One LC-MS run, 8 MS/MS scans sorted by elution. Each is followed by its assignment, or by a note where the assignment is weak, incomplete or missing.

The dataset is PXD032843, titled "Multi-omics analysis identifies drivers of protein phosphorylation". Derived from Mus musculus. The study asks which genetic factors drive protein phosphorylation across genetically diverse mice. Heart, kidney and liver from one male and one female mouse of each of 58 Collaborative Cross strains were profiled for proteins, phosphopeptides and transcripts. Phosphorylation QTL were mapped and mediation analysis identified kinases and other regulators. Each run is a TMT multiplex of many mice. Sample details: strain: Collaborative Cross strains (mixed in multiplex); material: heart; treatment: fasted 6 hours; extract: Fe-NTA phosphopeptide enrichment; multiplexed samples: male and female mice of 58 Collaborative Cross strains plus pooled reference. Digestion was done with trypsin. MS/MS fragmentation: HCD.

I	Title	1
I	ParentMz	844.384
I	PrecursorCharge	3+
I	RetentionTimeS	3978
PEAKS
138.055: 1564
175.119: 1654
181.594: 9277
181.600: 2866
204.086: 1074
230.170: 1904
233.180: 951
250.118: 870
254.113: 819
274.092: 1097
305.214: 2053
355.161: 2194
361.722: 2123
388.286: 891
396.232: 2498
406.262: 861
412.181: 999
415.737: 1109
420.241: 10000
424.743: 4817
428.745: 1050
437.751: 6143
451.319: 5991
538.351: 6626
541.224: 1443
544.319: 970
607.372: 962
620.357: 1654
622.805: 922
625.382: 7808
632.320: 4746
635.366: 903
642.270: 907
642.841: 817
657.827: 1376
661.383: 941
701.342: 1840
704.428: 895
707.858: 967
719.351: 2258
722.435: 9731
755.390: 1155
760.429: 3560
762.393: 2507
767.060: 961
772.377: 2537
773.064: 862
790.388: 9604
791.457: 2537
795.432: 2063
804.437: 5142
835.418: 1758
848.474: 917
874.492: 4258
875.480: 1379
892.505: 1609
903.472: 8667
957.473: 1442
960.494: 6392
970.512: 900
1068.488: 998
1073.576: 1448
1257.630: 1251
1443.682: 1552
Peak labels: 451.319 = y1 +K[TMTpro], 538.351 = y2 +S, 625.382 = y3 +S, 722.435 = y4 +P, 361.722 = y4^2+, 420.241 = b1 +[TMTpro]-D, 632.320 = b3 +PD, 719.351 = b4 +S, 790.388 = b5 +A, 903.472 = b6 +L, 960.494 = b7 +G, 1073.576 = b8 +I, 607.372 = y3-H2O, 704.428 = y4-H2O, 791.457 = y5-H3PO4, 396.232 = y5-H3PO4^2+, 892.505 = y6-H3PO4, 701.342 = b4-H2O, 772.377 = b5-H2O, 1257.630 = b10-H3PO4, 1443.682 = b12-H3PO4, 762.393 = a5, 875.480 = a6, 305.214 = intact tag
Peptide matches: {"[TMTpro]-DPDSALGIS[Phospho]DGETS[Phospho]PSSK[TMTpro]": "99%"}
Mods: a TMTpro tag on the N-terminus, phosphorylation on S9, phosphorylation on S14 and a TMTpro tag on K18
Protein: Cordon-bleu protein-like 1 (Cobll1, Q3UMF0)

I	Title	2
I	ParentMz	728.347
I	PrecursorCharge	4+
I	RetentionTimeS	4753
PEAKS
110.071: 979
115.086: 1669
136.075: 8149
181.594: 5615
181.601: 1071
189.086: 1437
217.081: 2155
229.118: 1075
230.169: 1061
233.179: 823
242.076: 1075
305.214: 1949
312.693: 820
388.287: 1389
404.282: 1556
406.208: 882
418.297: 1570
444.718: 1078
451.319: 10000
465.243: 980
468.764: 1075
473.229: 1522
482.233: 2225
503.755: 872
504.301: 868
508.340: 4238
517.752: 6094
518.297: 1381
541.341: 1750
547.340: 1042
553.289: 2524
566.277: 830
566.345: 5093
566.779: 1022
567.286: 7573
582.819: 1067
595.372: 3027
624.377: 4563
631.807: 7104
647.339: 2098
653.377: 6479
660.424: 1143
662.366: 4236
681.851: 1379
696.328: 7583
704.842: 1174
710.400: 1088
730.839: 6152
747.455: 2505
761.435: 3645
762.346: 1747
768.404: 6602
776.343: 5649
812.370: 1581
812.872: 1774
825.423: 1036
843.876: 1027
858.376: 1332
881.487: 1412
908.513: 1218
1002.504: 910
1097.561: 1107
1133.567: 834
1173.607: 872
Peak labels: 451.319 = y1 +K[TMTpro], 566.345 = y2 +D, 653.377 = y3 +S, 768.404 = y4 +D, 881.487 = y5 +L, 1097.561 = y7 +SE, 404.282 = b1 +[TMTpro]-V, 541.341 = b2 +H, 482.233 = b6^2+, 517.752 = b7^2+ +A, 1133.567 = b8 +V, 567.286 = b8^2+, 631.807 = b9^2+ +E, 696.328 = b10^2+ +E, 776.343 = b11^2+ +C[Carbamidomethyl], 624.377 = b3-H3PO4, 312.693 = b3-H3PO4^2+, 444.718 = b5-H2O^2+, 473.229 = b6-H2O^2+, 468.764 = b7-H3PO4^2+, 518.297 = b8-H3PO4^2+, 582.819 = b9-H3PO4^2+, 647.339 = b10-H3PO4^2+, 189.086 = int(SE-CO), 217.081 = int(SE), 229.118 = int(VE), 110.071 = imm(H), 136.075 = imm(Y), 305.214 = intact tag
Peptide matches: {"[TMTpro]-VHT[Phospho]PSGAVEEC[Carbamidomethyl]YVSELDSDK[TMTpro]": "95%"}
Mods: a TMTpro tag on the N-terminus, phosphorylation on T3, carbamidomethylation on C11 and a TMTpro tag on K20
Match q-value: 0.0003
Protein: Filamin-C (Flnc, Q8VHX6)

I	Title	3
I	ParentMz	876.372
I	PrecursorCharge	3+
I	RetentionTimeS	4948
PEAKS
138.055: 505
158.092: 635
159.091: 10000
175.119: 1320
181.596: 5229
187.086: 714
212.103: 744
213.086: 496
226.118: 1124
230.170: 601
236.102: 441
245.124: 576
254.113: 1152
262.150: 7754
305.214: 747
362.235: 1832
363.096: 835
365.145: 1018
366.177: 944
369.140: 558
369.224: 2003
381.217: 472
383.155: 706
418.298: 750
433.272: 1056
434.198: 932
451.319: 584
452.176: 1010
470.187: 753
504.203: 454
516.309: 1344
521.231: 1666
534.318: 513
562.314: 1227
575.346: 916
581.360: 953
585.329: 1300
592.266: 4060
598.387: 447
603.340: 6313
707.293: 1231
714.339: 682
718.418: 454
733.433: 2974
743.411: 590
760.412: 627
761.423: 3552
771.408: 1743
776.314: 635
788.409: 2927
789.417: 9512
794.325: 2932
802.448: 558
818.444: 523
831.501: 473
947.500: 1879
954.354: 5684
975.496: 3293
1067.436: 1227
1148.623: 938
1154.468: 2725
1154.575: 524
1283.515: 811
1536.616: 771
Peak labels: 175.119 = y1 +R, 262.150 = y2 +S, 434.198 = y4 +GD, 521.231 = y5 +S, 592.266 = y6 +A, 707.293 = y7 +D, 794.325 = y8 +S, 954.354 = y9 +C[Carbamidomethyl], 1067.436 = y10 +L, 1154.468 = y11 +S, 1283.515 = y12 +E, 362.235 = b1 +[TMTpro]-G, 516.309 = b3 +PG, 603.340 = b4 +S, 789.417 = b5 +W, 975.496 = b6 +W, 158.092 = y1-NH3, 245.124 = y2-NH3, 504.203 = y5-NH3, 776.314 = y8-H2O, 585.329 = b4-H2O, 771.408 = b5-H2O, 575.346 = a4, 761.423 = a5, 947.500 = a6, 363.096 = int(C[Carbamidomethyl]SD), 159.091 = imm(W), 305.214 = intact tag
Peptide matches: {"[TMTpro]-GPGSWWTS[Phospho]TESLC[Carbamidomethyl]SDASGDSR": "50%", "[TMTpro]-GPGSWWT[Phospho]STESLC[Carbamidomethyl]SDASGDSR": "30%", "[TMTpro]-GPGSWWTST[Phospho]ESLC[Carbamidomethyl]SDASGDSR": "20%"}
Positional isomers that this scan does not fully resolve.
Protein: KN motif and ankyrin repeat domain-containing protein 2 (Kank2, Q8BX02)

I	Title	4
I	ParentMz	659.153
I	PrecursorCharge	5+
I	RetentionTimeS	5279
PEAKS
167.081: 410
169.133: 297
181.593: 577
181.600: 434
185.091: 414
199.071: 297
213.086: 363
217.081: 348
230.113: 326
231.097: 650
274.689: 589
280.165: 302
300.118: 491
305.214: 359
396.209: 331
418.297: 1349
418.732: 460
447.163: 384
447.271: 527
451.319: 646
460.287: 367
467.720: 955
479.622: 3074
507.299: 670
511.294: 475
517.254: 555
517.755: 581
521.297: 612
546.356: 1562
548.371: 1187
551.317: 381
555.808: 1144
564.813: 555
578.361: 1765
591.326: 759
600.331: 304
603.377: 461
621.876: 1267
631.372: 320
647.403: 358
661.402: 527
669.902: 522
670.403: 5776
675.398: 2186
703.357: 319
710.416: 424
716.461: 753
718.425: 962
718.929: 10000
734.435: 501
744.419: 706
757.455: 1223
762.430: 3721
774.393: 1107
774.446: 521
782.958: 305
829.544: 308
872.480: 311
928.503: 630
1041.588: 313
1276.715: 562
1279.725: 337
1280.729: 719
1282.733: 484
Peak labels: 451.319 = y1 +K[TMTpro], 548.371 = y2 +P, 274.689 = y2^2+, 578.361 = y8^2+, 621.876 = y9^2+ +S, 670.403 = y10^2+ +P, 447.271 = y10^3+, 718.929 = y11^2+ +P, 479.622 = y11^3+, 782.958 = y12^2+ +Q, 418.297 = b1 +[TMTpro]-L, 546.356 = b2 +Q, 675.398 = b3 +E, 762.430 = b4 +S, 716.461 = y4-H2O, 661.402 = y10-H2O^2+, 710.416 = y11-NH3^2+, 774.446 = y12-NH3^2+, 744.419 = b4-H2O, 928.503 = b6-H3PO4, 1041.588 = b7-H3PO4, 647.403 = a3, 734.435 = a4, 167.081 = int(SP-H2O), 185.091 = int(SP), 199.071 = int(ES-H2O), 213.086 = int(ET-H2O), 217.081 = int(ES), 230.113 = int(TQ), 231.097 = int(ET), 305.214 = intact tag
Peptide matches: {"[TMTpro]-LQESPS[Phospho]LSALSETQPPSPARPSVPK[TMTpro]": "90%", "[TMTpro]-LQES[Phospho]PSLSALSETQPPSPARPSVPK[TMTpro]": "5%"}
Positional isomers that this scan does not fully resolve.
Mods: a TMTpro tag on the N-terminus, phosphorylation on S6 and a TMTpro tag on K25
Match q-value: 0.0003
Protein: Striated muscle-specific serine/threonine-protein kinase (Speg, Q62407)

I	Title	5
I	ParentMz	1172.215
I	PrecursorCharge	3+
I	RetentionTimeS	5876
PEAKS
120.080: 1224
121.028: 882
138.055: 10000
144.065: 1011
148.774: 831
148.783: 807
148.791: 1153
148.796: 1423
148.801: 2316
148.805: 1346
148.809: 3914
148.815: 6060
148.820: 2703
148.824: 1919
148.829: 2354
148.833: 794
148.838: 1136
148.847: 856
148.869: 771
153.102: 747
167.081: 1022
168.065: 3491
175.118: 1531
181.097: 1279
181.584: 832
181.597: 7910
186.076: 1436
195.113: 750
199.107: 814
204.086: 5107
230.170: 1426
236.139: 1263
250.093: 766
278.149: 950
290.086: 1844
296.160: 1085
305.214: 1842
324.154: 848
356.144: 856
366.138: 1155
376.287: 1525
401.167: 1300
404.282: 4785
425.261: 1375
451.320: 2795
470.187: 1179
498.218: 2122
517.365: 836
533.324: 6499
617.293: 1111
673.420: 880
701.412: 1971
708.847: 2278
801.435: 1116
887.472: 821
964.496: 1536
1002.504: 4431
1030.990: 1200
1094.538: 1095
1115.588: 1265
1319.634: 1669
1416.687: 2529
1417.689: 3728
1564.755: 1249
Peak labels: 175.118 = y1 +R, 425.261 = y3 +HL, 801.435 = y6 +TFQ, 964.496 = y7 +Y, 1319.634 = y10 +PEE, 1416.687 = y11 +P, 708.847 = y11^2+, 1030.990 = y17^2+, 404.282 = b1 +[TMTpro]-V, 533.324 = b2 +E, 701.412 = b4 +PA, 887.472 = b6 +GE, 1002.504 = b7 +D, 1115.588 = b8 +L, 376.287 = a1, 673.420 = a4, 278.149 = int(PPT-H2O), 296.160 = int(PPT), 324.154 = int(PPE), 356.144 = int(PEE), 401.167 = int(PTSD), 470.187 = int(PAGED), 498.218 = int(PPTSD), 120.080 = imm(F), 305.214 = intact tag, 1417.689 = y11 iso1
Peptide matches: {"[TMTpro]-VEPAGEDLGTT[Phospho]PPTSDFPPEEYTFQHLR": "65%", "[TMTpro]-VEPAGEDLGT[Phospho]TPPTSDFPPEEYTFQHLR": "20%", "something else": "15%"}
Positional isomers that this scan does not fully resolve.
Protein: Nuclear factor of activated T-cells, cytoplasmic 1 (Nfatc1, O88942)

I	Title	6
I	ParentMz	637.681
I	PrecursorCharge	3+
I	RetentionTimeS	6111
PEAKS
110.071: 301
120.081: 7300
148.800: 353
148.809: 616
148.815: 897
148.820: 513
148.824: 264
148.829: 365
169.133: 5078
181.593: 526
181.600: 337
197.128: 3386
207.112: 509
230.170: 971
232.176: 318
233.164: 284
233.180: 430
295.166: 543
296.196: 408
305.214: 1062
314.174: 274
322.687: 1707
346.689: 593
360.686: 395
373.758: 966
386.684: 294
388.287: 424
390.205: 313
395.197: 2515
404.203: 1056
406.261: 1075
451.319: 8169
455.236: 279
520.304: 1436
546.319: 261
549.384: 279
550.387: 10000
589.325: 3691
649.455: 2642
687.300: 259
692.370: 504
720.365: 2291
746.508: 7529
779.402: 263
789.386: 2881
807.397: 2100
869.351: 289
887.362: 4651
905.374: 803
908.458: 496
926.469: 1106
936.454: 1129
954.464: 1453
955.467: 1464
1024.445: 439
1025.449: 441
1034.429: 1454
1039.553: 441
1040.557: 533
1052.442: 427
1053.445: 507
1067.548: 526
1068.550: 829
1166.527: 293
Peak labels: 451.319 = y1 +K[TMTpro], 550.387 = y2 +V, 649.455 = y3 +V, 746.508 = y4 +P, 373.758 = y4^2+, 406.261 = b1 +[TMTpro]-T, 520.304 = b2 +N, 687.300 = b3 +S[Phospho], 905.374 = b5 +MS, 1052.442 = b6 +F, 589.325 = b3-H3PO4, 720.365 = b4-H3PO4, 807.397 = b5-H3PO4, 887.362 = b5-H2O, 954.464 = b6-H3PO4, 1034.429 = b6-H2O, 1067.548 = b7-H3PO4, 1024.445 = a6, 169.133 = int(PV-CO), 197.128 = int(PV), 296.196 = int(PVV), 120.081 = imm(F), 305.214 = intact tag, 955.467 = b6-H3PO4 iso1, 1025.449 = a6 iso1, 1053.445 = b6 iso1
Peptide matches: {"[TMTpro]-TNS[Phospho]MSFLPVVK[TMTpro]": "99%"}
Mods: a TMTpro tag on the N-terminus, phosphorylation on S3 and a TMTpro tag on K11
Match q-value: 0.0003
Protein: Nesprin-2 (Syne2, Q6ZWQ0)

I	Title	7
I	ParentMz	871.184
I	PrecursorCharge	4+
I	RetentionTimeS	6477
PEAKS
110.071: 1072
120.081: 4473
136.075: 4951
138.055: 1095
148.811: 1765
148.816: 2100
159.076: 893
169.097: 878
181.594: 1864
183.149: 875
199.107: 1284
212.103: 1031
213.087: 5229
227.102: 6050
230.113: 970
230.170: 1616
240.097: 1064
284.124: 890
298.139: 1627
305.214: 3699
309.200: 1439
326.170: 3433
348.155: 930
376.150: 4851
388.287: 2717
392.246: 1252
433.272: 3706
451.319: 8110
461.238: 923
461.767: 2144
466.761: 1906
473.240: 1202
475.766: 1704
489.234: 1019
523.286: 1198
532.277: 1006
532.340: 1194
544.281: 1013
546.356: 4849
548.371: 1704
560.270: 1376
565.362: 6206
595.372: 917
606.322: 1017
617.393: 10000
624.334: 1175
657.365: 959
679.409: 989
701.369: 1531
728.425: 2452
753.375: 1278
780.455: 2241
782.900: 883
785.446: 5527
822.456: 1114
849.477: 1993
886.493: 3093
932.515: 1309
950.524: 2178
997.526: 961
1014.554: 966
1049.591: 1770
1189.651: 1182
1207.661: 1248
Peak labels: 451.319 = y1 +K[TMTpro], 565.362 = y2 +N, 728.425 = y3 +Y, 785.446 = y4 +G, 886.493 = y5 +T, 1014.554 = y6 +Q, 433.272 = b1 +[TMTpro]-Q, 546.356 = b2 +L, 617.393 = b3 +A, 780.455 = b4 +Y, 997.526 = y6-NH3, 849.477 = b5-H3PO4, 950.524 = b6-H3PO4, 1049.591 = b7-H3PO4, 1207.661 = b9-H3PO4, 159.076 = int(GT), 169.097 = int(AP), 199.107 = int(TP), 212.103 = int(QT-H2O), 213.087 = int(PD), 227.102 = int(PE), 230.113 = int(QT), 298.139 = int(APE), 326.170 = int(PEV), 376.150 = int(PDY), 473.240 = int(PEVF), 489.234 = int(PDYI), 560.270 = int(PDYIA), 120.081 = imm(F), 136.075 = imm(Y), 305.214 = intact tag
Peptide matches: {"[TMTpro]-QLAYS[Phospho]TVGTPDYIAPEVFMQTGYNK[TMTpro]": "90%", "[TMTpro]-QLAYST[Phospho]VGTPDYIAPEVFMQTGYNK[TMTpro]": "5%"}
Positional isomers that this scan does not fully resolve.
Mods: a TMTpro tag on the N-terminus, phosphorylation on S5 and a TMTpro tag on K25
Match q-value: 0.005
Protein: Serine/threonine-protein kinase 38-like (Stk38l, Q7TSE6)

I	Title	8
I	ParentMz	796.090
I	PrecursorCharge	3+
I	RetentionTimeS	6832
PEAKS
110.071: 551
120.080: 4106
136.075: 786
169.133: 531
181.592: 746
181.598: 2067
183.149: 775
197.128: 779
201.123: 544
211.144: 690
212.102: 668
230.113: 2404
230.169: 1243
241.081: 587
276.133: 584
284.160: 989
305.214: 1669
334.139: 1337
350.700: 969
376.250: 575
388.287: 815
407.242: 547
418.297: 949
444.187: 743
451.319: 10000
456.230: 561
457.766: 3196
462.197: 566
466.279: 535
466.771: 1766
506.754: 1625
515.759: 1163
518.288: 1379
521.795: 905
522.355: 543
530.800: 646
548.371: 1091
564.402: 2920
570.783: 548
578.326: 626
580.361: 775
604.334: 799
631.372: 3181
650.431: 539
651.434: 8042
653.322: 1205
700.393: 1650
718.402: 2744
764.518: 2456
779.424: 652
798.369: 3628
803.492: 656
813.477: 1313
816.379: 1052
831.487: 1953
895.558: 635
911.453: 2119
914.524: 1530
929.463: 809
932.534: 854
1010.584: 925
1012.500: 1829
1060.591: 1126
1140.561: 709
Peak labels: 451.319 = y1 +K[TMTpro], 564.402 = y2 +L, 651.434 = y3 +S, 764.518 = y4 +I, 895.558 = y5 +M, 1010.584 = y6 +D, 816.379 = b5, 929.463 = b6 +L, 518.288 = b3-H3PO4, 631.372 = b4-H3PO4, 718.402 = b5-H3PO4, 798.369 = b5-H2O, 831.487 = b6-H3PO4, 911.453 = b6-H2O, 932.534 = b7-H3PO4, 1012.500 = b7-H2O, 1060.591 = b8-H3PO4, 1140.561 = b8-H2O, 201.123 = int(LS), 212.102 = int(TQ-H2O), 230.113 = int(TQ), 276.133 = int(QF), 334.139 = int(FAD), 462.197 = int(QFAD), 120.080 = imm(F), 305.214 = intact tag
Peptide matches: {"[TMTpro]-SGS[Phospho]LSLTQFADMISLK[TMTpro]": "70%", "[TMTpro]-S[Phospho]GSLSLTQFADMISLK[TMTpro]": "25%"}
Positional isomers that this scan does not fully resolve.
Protein: Desmoplakin (Dsp, E9Q557)